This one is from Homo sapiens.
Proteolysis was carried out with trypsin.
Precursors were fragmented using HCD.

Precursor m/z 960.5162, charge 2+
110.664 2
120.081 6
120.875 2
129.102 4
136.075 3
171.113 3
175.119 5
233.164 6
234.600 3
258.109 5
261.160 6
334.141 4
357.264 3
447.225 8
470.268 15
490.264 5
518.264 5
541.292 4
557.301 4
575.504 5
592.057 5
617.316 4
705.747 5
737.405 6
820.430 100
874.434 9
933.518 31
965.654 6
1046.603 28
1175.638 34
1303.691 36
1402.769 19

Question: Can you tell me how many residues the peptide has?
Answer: 16 residues.

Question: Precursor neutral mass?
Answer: 1919.018 Da, i.e. (m/z − 1.00728) × 2.

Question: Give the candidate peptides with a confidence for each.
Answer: LFADAVQELLPQYKER
Assignment confidence: confident
Other contenders: none

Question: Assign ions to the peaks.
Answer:
Imm-F: 120.081
Imm-Y: 136.075
int AV: 171.113
y1: 175.119
a2: 233.164
int QE: 258.109
b2: 261.160
int FAD: 334.141
b4: 447.225
a5: 490.264
b5: 518.264
y12^2+: 737.405
y6: 820.430
b8: 874.434
y7: 933.518
y8: 1046.603
y9: 1175.638
y10: 1303.691
y11: 1402.769

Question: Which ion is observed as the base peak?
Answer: m/z 820.430 represents y6, namely the last 6 residues (PQYKER), charge 1+.